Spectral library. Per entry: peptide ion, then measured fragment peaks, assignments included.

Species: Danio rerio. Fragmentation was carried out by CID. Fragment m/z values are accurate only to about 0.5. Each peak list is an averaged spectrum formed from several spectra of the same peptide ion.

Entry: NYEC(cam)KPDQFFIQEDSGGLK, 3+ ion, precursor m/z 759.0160
• 460.80: 202
• 547.00: 152 (y10^2+)
• 576.00: 376 (y6)
• 665.00: 297 (b10^2+)
• 695.00: 404 (b5)
• 695.60: 128
• 702.40: 129
• 705.20: 547 (y7)
• 707.00: 137
• 708.20: 150
• 712.60: 146
• 713.60: 127
• 714.40: 164
• 721.00: 304
• 721.60: 202 (b11^2+)
• 722.00: 236
• 722.60: 332
• 723.00: 216
• 723.60: 178
• 725.00: 127
• 741.20: 199
• 741.60: 369
• 747.20: 176
• 747.80: 154
• 749.20: 245
• 749.60: 157
• 750.40: 334
• 752.20: 170
• 753.00: 630 (prec-H2O^3+)
• 753.40: 683
• 754.40: 311
• 754.80: 300
• 756.40: 147
• 777.20: 252
• 785.60: 200 (b12^2+)
• 791.20: 193
• 833.20: 999 (y8)
• 834.20: 320 (y8 iso1)
• 836.60: 152
• 841.20: 189
• 850.00: 170
• 850.60: 260 (b13^2+)
• 907.60: 209 (b14^2+)
• 908.00: 239
• 924.20: 137
• 934.60: 247
• 935.40: 205
• 936.60: 136
• 938.20: 143
• 946.20: 295 (y9)
• 947.20: 208 (y9 iso1)
• 948.20: 207
• 990.20: 295
• 991.20: 209
• 999.00: 562
• 999.80: 480
• 1000.20: 339
• 1000.60: 475
• 1001.00: 147
• 1064.60: 137
• 1065.20: 388 (b18^2+)
• 1065.80: 146
• 1093.20: 214
• 1094.40: 134
Match probability: 0.99

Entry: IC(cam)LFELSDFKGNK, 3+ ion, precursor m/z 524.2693
• 233.00: 42
• 234.00: 20
• 240.00: 19
• 246.00: 23
• 257.00: 92
• 261.20: 22 (y2)
• 274.00: 99 (b2)
• 275.00: 19
• 296.20: 33
• 297.20: 66
• 318.20: 27 (y3)
• 354.60: 23
• 387.40: 23
• 398.20: 25 (y7^2+)
• 398.80: 23
• 399.20: 19
• 437.40: 21
• 454.80: 108 (y8^2+)
• 455.40: 30
• 455.80: 20
• 459.20: 23
• 486.60: 23
• 487.00: 22
• 510.40: 41
• 510.80: 45
• 512.60: 21
• 513.00: 23
• 514.40: 26
• 516.40: 24
• 517.20: 20
• 517.60: 22
• 518.20: 39
• 518.60: 48
• 519.40: 41
• 519.80: 35
• 520.20: 20
• 592.80: 285 (y10^2+)
• 593.40: 245 (y5)
• 593.80: 70
• 594.40: 54
• 639.80: 23
• 640.40: 41
• 640.80: 31
• 641.40: 31
• 648.80: 85
• 649.40: 999 (y11^2+)
• 650.80: 122
• 663.40: 20 (b5)
• 708.40: 30 (y6)
• 712.00: 20
• 720.40: 20
• 720.80: 47
• 721.40: 33
• 722.00: 37
• 729.40: 291 (y12^2+)
• 729.80: 212
• 730.40: 124
• 730.80: 34
• 731.40: 40
• 777.40: 22
• 795.40: 39 (y7)
• 796.40: 37
• 908.60: 30 (y8)
• 1037.60: 27 (y9)
Match probability: 0.99

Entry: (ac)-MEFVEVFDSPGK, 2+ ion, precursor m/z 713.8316
• 301.20: 356 (y3)
• 302.20: 72
• 388.20: 399 (y4)
• 389.40: 128 (y4 iso1)
• 450.20: 172 (b3)
• 450.80: 116
• 451.20: 72
• 503.40: 245 (y5)
• 505.40: 90
• 548.60: 108
• 549.40: 254 (b4)
• 550.40: 78 (b4 iso1)
• 618.20: 144
• 624.40: 97
• 627.40: 79 (y11^2+)
• 627.80: 157
• 632.20: 83
• 641.40: 97
• 641.80: 71
• 650.40: 410 (y6)
• 651.40: 151 (y6 iso1)
• 662.00: 97
• 669.20: 79
• 678.40: 190 (b5)
• 679.40: 126
• 680.40: 108
• 690.60: 143
• 693.20: 107
• 696.00: 177
• 696.60: 148
• 697.00: 77
• 697.80: 91
• 703.60: 94
• 704.00: 98
• 704.80: 999 (prec-H2O^2+)
• 705.40: 997
• 705.80: 299
• 706.40: 251
• 707.20: 100
• 708.00: 114
• 749.40: 195 (y7)
• 750.40: 81 (y7 iso1)
• 776.60: 80
• 777.40: 506 (b6)
• 778.40: 242 (b6 iso1)
• 779.40: 117
• 780.40: 83
• 860.20: 72
• 860.60: 77 (y8-H2O)
• 878.60: 200 (y8)
• 879.40: 150
• 924.40: 450 (b7)
• 925.40: 252 (b7 iso1)
• 926.40: 82
• 927.00: 80
• 948.00: 78
• 977.60: 95 (y9)
• 978.60: 96
• 1040.40: 82
• 1125.60: 115
• 1126.60: 626 (b9)
• 1127.40: 276 (b9 iso1)
• 1128.60: 86
• 1129.60: 73
Match probability: 0.99

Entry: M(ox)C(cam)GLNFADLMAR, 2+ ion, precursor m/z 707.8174
• 246.00: 267 (y2)
• 308.00: 299 (b2)
• 365.00: 367 (b3)
• 377.20: 410 (y3)
• 450.20: 237 (a4)
• 478.20: 299 (b4)
• 490.20: 557 (y4)
• 491.20: 208 (y4 iso1)
• 569.40: 177
• 575.20: 194 (b5-NH3)
• 592.20: 283 (b5)
• 592.80: 238
• 605.40: 566 (y5)
• 606.40: 216 (y5 iso1)
• 630.20: 214
• 653.40: 224
• 658.80: 222
• 666.60: 187
• 667.40: 250
• 667.80: 200
• 668.40: 183
• 672.00: 182
• 675.20: 216
• 676.40: 919 (y6)
• 677.40: 464 (y6 iso1)
• 678.40: 337
• 680.00: 210
• 684.20: 191
• 684.80: 278
• 688.20: 299
• 690.20: 268
• 690.80: 182
• 691.20: 240
• 691.80: 184
• 694.20: 188
• 696.00: 285
• 697.00: 349
• 698.40: 291
• 699.20: 402 (prec-H2O^2+)
• 699.80: 462
• 700.40: 497
• 701.00: 305
• 701.80: 256
• 702.20: 359
• 703.80: 211
• 722.20: 300
• 739.40: 210 (b6)
• 793.40: 216 (b7-NH3)
• 822.80: 243
• 823.40: 633 (y7)
• 824.40: 371 (y7 iso1)
• 825.40: 218
• 825.80: 207
• 925.40: 275 (b8)
• 926.20: 192
• 937.60: 999 (y8)
• 938.40: 473 (y8 iso1)
• 939.40: 241
• 1021.40: 187 (b9-NH3)
• 1050.60: 255 (y9)
• 1051.60: 203 (y9 iso1)
• 1107.60: 422 (y10)
• 1108.60: 336 (y10 iso1)
• 1109.60: 180
Match probability: 0.99

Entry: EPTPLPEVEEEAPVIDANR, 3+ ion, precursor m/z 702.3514
• 360.20: 99 (y3)
• 384.20: 61
• 392.80: 368 (y7^2+)
• 393.20: 250
• 428.20: 95 (y8^2+)
• 475.20: 241 (y4)
• 520.20: 91 (b5-H2O)
• 538.40: 103 (b5)
• 539.00: 73
• 557.20: 76 (y10^2+)
• 557.60: 53
• 561.80: 101
• 588.20: 207 (y5)
• 616.80: 81 (b11-H2O^2+)
• 617.20: 68
• 625.80: 451 (b11^2+)
• 626.20: 174
• 644.60: 60
• 652.80: 116
• 661.20: 587 (b12^2+)
• 661.80: 486
• 662.20: 221
• 670.60: 76
• 675.80: 63
• 683.60: 82
• 684.40: 87
• 687.40: 58 (y6)
• 688.20: 116
• 690.60: 148
• 691.00: 250
• 693.80: 121
• 694.60: 61
• 695.00: 96
• 696.60: 473 (prec-H2O^3+)
• 697.40: 155
• 698.00: 110
• 759.60: 178 (b14^2+)
• 760.00: 92
• 760.40: 56
• 766.20: 59
• 767.40: 95 (y7-NH3)
• 784.40: 999 (y7)
• 785.20: 483
• 786.40: 242
• 806.80: 63 (b15-H2O^2+)
• 815.80: 329
• 816.40: 360 (b15^2+)
• 816.80: 118
• 817.40: 49
• 852.60: 66
• 854.80: 51
• 855.40: 113 (y8)
• 856.20: 60
• 857.40: 56
• 863.20: 104
• 865.20: 112
• 992.20: 98
• 992.60: 107 (b9)
• 993.20: 73
• 1250.20: 82
• 1250.60: 70 (b11)
• 1251.60: 87
• 1321.60: 261 (b12)
• 1322.40: 192 (b12 iso1)
Match probability: 0.99

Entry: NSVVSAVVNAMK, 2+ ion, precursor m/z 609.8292
• 278.20: 114 (y2)
• 283.00: 115
• 301.20: 504 (b3)
• 349.20: 95 (y3)
• 383.20: 117 (b4-NH3)
• 400.20: 391 (b4)
• 441.20: 113
• 463.40: 347 (y4)
• 496.80: 155
• 517.80: 86
• 522.40: 94
• 523.40: 108
• 540.40: 131 (b6-H2O)
• 541.40: 120
• 553.00: 115 (y11^2+)
• 555.20: 146
• 562.40: 350 (y5)
• 563.20: 112
• 565.20: 87
• 567.00: 175
• 568.80: 230
• 570.80: 129
• 581.40: 170
• 583.80: 131
• 586.40: 144
• 591.80: 98
• 592.40: 131
• 592.80: 193
• 598.60: 162
• 600.80: 218 (prec-H2O^2+)
• 601.40: 546
• 601.80: 559 (prec-NH3^2+)
• 602.40: 331
• 603.00: 195
• 603.40: 142
• 604.20: 142
• 639.40: 142 (b7-H2O)
• 640.40: 114
• 657.60: 104 (b7)
• 659.40: 338
• 661.40: 339 (y6)
• 662.40: 94 (y6 iso1)
• 667.80: 207
• 672.20: 180
• 689.80: 202
• 728.60: 187
• 732.60: 157 (y7)
• 733.60: 138
• 738.40: 122 (b8-H2O)
• 739.40: 99
• 740.40: 164
• 756.40: 191 (b8)
• 819.60: 921 (y8)
• 820.60: 235 (y8 iso1)
• 821.60: 132
• 870.60: 131 (b9)
• 918.60: 999 (y9)
• 919.60: 500 (y9 iso1)
• 920.60: 163
• 941.60: 129 (b10)
• 1017.60: 125 (y10)
• 1019.60: 87
• 1072.60: 153 (b11)
• 1073.80: 86
Match probability: 0.99